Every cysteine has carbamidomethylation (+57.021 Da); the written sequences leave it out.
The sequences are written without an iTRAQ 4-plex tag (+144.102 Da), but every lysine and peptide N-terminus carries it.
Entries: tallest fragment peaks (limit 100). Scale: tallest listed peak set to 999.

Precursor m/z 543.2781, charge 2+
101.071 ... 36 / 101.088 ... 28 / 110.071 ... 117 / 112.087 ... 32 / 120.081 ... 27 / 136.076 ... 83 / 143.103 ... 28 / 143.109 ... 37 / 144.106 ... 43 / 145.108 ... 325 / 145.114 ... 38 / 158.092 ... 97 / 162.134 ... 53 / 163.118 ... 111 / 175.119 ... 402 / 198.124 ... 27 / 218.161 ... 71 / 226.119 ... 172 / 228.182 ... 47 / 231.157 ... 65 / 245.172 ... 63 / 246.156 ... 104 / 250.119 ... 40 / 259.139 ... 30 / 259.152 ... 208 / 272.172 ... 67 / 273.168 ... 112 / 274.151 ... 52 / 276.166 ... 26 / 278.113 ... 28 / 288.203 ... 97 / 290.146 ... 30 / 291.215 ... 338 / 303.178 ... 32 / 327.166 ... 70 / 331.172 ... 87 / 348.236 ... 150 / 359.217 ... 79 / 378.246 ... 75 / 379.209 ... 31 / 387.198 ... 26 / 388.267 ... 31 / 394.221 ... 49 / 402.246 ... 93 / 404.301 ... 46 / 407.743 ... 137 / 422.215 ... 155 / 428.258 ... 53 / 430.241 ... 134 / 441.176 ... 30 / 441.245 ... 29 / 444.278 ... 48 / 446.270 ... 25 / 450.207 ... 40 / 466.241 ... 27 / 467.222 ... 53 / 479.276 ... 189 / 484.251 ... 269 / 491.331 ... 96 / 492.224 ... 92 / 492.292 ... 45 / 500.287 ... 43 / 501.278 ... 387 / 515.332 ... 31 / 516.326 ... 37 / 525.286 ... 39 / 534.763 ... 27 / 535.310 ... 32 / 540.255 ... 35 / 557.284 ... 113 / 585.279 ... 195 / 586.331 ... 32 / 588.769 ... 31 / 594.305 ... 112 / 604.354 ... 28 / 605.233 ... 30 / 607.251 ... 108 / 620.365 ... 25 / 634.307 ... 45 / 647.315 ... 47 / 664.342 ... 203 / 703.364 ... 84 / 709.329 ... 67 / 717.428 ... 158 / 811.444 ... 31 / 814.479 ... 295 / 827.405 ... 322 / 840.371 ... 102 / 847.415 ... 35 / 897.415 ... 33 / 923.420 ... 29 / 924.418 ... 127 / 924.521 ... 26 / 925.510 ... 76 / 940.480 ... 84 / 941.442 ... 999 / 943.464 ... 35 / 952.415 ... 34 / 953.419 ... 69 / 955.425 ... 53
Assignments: 175.12 (y1 +R), 276.17 (y2 +T), 501.28 (y4 +PQ), 664.34 (y5 +Y), 827.41 (y6 +Y), 259.15 (b1 +N), 422.22 (b2 +Y), 585.28 (b3 +Y), 158.09 (y1-NH3), 259.14 (y2-NH3), 387.20 (y3-NH3), 484.25 (y4-NH3), 647.32 (y5-NH3), 231.16 (a1), 394.22 (a2), 557.28 (a3), 534.76 (p-NH3++), 327.17 (PQT internal), 101.07 (imm(Q)), 112.09 (imm(R-NH3)), 136.08 (imm(Y)), 145.11 (cleaved tag)
Call: NYYPQTR 98%
Chemical formula: C46[13C]3H72N13[15N]O14
Calculated mass: 1084.5423 Da
Precursor error: -0.6 ppm
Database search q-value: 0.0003
Protein's organism: Mus musculus
Order not shown by the fragments: P4-Q5

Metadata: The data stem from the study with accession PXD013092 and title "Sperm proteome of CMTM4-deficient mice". The biological source of the sample is Mus musculus. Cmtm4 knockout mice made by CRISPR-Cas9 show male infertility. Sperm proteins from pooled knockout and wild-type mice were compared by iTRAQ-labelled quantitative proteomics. Sample details: material: sperm; itraq mix: Cmtm4 knockout and wild type. Peptides were produced with trypsin as the protease. The peptides were measured on Q Exactive.